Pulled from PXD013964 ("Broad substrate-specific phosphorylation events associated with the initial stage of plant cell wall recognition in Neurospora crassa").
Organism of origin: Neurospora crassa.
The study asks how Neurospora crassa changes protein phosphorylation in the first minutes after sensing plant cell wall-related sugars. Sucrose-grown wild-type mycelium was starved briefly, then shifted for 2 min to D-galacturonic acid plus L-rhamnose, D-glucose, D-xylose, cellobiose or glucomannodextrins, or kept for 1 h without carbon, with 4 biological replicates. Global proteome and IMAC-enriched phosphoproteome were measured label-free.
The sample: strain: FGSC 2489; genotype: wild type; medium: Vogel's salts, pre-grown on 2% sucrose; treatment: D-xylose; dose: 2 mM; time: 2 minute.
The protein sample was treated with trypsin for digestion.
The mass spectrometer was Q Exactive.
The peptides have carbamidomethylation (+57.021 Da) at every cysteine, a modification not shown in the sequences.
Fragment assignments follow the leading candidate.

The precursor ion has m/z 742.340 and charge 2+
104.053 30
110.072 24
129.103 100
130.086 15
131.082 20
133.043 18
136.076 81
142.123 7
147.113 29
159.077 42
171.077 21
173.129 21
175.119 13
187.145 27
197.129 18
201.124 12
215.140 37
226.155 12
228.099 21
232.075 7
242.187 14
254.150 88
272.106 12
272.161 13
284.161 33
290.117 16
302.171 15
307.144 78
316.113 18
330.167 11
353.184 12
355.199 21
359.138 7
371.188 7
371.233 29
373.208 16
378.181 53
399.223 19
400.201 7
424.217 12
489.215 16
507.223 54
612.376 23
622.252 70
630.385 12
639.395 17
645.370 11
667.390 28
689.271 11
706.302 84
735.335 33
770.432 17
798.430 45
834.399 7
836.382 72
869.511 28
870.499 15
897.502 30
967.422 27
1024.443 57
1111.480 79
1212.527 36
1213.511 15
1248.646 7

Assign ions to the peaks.
Imm-M (104.053), y1-18 (129.103), y1-17 (130.086), a2 (131.082), Imm-C(cam) (133.043), y1 (147.113), b2 (159.077), int. SL-28 (173.129), int. LT-28 (187.145), int. LT-18 (197.129), int. SL (201.124), int. LT (215.140), int. AC (232.075), b3-18 (254.150), b3 (272.161), int. SLT-18 (284.161), y2-17 (290.117), int. SLT (302.171), y2 (307.144), int. DEA (316.113), int. TLD (330.167), b4-18 (355.199), b4 (373.208), y3 (378.181), y4-18 (489.215), y4 (507.223), y5 (622.252), y6 (735.335), y7 (836.382), y8 (967.422), y9 (1024.443), y10 (1111.480), y11 (1212.527)

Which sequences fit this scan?
ASLTSGMTLDEACK, probability 99%

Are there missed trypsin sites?
Zero.

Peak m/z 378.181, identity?
The peak at m/z 378.181 is y3: the last 3 residues (ACK), charge 1+.